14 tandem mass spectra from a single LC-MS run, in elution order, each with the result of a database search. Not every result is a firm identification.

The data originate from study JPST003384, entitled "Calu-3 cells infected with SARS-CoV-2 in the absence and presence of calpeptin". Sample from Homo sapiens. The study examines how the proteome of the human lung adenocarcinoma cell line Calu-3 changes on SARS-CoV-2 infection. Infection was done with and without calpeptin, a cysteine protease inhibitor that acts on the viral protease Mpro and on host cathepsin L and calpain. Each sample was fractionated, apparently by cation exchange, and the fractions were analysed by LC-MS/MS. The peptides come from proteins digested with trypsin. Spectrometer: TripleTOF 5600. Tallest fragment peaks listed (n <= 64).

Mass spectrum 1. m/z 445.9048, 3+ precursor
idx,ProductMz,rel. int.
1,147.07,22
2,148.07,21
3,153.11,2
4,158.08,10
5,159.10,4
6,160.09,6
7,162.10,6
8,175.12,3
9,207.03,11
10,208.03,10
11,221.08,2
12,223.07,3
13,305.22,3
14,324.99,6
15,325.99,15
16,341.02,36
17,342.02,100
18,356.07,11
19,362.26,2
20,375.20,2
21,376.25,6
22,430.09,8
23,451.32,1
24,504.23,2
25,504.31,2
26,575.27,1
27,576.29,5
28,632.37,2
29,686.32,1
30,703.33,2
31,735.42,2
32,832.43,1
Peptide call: (+304.21)-AQQQAEAER as its M+1 isotope (high)
Backbone bonds with an ion: 7 of 8
Residues the ladder does not order: A7-E8
Fragment assignments: 175.12 is y(1); 375.20 is y(3); 376.25 is b(1); 504.23 is y(4); 504.31 is b(2); 575.27 is y(5); 632.37 is b(3); 686.32 is y(6)-NH3; 703.33 is y(6)

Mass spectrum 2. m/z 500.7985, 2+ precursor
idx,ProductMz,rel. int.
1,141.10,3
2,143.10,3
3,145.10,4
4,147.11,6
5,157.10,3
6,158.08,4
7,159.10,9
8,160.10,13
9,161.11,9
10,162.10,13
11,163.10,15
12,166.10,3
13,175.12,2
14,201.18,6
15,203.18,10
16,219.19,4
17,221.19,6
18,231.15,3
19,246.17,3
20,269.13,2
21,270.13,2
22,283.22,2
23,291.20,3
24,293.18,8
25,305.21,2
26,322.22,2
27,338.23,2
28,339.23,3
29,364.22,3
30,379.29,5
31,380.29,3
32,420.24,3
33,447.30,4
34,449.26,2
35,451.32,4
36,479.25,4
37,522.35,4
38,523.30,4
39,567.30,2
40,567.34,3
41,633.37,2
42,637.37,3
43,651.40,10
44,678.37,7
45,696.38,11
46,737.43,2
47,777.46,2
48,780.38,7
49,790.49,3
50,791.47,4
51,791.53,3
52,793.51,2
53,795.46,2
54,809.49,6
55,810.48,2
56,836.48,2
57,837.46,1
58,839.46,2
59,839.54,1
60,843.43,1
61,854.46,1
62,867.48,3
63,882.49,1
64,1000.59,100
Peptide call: none found

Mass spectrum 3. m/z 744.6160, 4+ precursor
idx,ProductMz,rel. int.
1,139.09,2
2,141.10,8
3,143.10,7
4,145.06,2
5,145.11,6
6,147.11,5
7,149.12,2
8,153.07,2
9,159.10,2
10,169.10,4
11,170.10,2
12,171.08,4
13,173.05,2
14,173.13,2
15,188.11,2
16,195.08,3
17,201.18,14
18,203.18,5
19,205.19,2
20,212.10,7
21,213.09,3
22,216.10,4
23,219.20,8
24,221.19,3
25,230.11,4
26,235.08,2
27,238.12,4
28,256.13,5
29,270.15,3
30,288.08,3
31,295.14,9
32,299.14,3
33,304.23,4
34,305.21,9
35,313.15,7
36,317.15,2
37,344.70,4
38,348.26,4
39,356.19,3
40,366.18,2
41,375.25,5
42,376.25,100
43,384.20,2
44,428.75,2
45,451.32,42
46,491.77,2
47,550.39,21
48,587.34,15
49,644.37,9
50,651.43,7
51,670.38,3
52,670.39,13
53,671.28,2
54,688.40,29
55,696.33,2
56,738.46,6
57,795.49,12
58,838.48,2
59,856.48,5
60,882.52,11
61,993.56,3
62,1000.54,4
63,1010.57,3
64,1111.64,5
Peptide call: unknown

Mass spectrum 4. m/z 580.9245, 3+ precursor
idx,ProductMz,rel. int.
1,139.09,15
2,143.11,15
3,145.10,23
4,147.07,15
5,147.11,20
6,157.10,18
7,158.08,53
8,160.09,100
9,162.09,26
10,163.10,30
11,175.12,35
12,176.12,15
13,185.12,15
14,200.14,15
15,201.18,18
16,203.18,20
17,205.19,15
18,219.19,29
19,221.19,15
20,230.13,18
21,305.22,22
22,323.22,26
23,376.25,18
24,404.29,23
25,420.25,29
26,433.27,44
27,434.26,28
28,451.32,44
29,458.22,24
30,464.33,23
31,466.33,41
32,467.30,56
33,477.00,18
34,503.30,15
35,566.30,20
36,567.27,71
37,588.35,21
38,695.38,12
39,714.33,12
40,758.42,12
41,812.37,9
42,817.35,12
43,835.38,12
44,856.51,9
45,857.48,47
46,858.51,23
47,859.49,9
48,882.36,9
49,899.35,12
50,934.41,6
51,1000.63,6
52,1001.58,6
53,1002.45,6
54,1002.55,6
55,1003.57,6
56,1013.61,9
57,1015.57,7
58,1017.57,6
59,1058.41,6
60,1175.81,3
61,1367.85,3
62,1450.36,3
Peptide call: no peptide assigned

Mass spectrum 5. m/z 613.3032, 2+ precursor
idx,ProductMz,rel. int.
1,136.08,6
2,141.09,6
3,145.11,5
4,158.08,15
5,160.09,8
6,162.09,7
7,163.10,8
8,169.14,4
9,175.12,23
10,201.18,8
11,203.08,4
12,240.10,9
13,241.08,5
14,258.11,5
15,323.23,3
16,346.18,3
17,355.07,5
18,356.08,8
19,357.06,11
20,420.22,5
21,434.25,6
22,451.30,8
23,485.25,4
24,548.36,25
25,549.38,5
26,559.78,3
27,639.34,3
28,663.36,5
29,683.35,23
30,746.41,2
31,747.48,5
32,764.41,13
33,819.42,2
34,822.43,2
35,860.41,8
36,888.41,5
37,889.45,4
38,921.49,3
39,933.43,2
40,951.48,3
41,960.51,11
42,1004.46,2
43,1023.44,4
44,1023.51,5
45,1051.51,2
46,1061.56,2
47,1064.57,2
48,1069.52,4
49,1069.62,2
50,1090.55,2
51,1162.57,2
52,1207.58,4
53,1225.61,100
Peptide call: (+42.01)-SQERPTFYR (moderate)
Fragment assignments: 136.08 is Y immonium; 175.12 is y(1); 240.10 is b(2)-H2O; 241.08 is b(2)-NH3; 258.11 is b(2); 420.22 is y(6)++; 485.25 is y(3); 683.35 is y(5); 822.43 is y(6)-NH3; 888.41 is b(7); 951.48 is y(7)-NH3; 1051.51 is b(8)

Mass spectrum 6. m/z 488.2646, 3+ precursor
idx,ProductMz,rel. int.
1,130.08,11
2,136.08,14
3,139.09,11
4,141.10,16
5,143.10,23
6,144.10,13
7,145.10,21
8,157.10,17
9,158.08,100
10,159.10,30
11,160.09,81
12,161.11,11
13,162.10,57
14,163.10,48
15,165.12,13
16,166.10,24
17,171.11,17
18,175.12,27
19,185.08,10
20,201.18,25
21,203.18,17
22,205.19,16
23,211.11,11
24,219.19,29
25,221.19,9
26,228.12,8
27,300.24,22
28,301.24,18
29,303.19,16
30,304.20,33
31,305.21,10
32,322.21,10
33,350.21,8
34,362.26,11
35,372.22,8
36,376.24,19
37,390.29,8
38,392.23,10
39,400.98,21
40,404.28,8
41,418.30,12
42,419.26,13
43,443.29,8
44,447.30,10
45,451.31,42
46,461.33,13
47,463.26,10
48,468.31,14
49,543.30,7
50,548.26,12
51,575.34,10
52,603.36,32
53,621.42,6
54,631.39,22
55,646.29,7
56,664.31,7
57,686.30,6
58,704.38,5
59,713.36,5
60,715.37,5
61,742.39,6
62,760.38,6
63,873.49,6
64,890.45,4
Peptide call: unknown

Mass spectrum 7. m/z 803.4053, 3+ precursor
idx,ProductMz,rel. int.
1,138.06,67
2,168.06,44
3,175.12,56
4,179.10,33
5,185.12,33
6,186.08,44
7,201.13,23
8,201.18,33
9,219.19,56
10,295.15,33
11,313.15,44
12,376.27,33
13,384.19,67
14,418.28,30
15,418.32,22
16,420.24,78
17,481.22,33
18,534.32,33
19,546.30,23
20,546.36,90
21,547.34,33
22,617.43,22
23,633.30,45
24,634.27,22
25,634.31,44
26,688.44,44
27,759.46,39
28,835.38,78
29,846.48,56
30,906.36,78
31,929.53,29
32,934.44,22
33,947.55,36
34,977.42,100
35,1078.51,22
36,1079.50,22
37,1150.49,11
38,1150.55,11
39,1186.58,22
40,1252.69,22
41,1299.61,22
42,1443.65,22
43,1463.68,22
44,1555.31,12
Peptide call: (+304.21)-IQAAASTPTNATAASDANTGDR (high)
Backbone bonds with an ion: 7 of 21
Organism: Homo sapiens
Residues the ladder does not order: I1-Q2, S6-T7, P8-T12, A13-D16, A17-D21
Fragment assignments: 175.12 is y(1); 546.36 is b(2); 633.30 is y(6); 688.44 is b(4); 759.46 is b(5); 929.53 is b(7)-H2O; 947.55 is b(7); 977.42 is y(10); 1443.65 is y(15)-H2O

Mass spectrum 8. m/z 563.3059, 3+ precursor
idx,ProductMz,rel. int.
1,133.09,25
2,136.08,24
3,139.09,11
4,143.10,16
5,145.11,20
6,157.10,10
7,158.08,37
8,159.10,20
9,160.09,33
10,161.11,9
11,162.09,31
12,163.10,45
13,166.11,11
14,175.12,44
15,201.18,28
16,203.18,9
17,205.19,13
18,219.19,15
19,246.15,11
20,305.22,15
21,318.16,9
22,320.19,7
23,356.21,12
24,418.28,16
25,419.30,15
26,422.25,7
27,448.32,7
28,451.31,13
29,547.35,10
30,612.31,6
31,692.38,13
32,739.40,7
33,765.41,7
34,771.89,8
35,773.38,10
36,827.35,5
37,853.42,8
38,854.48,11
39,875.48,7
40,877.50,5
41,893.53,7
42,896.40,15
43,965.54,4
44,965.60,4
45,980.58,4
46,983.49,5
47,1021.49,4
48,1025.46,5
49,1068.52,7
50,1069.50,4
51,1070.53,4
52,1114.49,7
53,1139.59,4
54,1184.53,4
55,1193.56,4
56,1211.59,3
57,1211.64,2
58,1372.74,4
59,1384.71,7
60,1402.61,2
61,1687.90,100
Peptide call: not identified

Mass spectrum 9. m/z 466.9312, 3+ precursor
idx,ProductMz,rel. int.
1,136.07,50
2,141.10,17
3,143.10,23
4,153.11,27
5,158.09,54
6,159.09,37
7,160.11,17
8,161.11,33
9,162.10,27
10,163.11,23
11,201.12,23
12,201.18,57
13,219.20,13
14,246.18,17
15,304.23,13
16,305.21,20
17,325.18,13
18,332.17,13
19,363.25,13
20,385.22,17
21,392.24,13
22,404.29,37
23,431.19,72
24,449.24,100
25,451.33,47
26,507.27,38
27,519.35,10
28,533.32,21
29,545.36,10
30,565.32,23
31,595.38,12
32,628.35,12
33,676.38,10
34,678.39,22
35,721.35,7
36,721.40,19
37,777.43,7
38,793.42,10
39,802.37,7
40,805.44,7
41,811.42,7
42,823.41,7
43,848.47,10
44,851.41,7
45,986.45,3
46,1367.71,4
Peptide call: none found

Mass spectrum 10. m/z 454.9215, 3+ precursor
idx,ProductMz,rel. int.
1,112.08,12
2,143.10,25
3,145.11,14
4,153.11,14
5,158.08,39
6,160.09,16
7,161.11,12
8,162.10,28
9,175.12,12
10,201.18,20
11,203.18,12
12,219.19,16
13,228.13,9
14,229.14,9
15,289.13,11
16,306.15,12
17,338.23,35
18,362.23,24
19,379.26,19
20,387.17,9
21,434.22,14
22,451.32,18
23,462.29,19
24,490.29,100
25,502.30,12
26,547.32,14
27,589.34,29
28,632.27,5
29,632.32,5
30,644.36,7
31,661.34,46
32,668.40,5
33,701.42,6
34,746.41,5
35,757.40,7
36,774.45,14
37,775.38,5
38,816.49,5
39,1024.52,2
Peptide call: (+304.21)-GQGDYSK(+304.21) (low)
Fragment assignments: 362.23 is b(1); 451.32 is y(1); 490.29 is b(2); 547.32 is b(3); 701.42 is y(3)

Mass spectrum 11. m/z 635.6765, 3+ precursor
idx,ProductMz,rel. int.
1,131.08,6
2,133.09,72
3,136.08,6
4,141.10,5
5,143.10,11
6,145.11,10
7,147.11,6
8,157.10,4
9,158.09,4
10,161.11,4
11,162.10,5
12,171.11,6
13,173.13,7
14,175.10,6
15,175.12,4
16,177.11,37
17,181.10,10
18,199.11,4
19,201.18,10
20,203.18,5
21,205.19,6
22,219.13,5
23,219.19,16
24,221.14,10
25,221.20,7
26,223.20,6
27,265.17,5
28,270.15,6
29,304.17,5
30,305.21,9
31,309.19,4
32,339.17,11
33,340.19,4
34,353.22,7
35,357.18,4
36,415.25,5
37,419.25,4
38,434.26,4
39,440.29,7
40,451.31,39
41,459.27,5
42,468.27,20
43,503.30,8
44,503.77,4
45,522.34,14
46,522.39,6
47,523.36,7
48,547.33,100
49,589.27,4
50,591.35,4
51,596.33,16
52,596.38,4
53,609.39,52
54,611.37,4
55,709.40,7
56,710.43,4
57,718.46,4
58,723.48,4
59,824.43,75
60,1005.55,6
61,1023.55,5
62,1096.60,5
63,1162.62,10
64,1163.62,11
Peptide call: none found

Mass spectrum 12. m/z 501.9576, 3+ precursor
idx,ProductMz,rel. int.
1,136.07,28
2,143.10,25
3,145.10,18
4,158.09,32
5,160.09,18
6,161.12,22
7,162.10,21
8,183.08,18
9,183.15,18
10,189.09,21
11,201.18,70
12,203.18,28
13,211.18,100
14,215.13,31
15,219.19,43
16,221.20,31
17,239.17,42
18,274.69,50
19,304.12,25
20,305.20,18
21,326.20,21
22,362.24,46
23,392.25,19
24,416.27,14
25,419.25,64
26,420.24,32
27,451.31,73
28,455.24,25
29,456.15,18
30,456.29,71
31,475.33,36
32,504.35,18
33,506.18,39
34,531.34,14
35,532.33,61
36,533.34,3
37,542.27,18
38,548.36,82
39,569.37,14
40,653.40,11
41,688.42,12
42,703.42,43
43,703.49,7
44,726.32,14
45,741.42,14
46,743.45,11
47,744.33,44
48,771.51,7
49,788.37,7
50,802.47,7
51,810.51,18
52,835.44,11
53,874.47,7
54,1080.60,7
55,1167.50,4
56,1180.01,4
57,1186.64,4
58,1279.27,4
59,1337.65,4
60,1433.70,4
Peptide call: no reliable match

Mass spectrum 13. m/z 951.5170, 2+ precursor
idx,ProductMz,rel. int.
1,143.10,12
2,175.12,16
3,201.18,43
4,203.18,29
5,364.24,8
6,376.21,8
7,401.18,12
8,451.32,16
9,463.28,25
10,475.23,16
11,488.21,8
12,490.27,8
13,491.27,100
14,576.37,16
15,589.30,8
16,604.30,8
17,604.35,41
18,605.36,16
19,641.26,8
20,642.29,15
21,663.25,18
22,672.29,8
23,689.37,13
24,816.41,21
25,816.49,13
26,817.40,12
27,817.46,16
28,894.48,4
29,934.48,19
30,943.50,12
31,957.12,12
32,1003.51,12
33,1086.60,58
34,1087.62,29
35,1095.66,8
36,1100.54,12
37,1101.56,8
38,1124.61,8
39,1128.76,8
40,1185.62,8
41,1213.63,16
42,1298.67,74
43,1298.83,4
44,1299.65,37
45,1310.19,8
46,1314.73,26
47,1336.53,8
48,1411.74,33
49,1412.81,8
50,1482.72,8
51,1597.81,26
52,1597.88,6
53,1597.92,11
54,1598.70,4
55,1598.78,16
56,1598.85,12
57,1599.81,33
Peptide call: no confident match

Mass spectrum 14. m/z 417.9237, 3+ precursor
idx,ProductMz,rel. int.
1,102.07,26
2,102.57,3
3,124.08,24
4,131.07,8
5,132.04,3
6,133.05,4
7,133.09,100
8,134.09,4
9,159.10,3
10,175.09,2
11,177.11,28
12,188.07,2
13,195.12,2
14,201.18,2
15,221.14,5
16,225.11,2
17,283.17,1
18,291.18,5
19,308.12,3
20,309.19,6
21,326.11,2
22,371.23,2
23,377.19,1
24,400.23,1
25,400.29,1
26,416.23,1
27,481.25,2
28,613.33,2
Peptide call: unassigned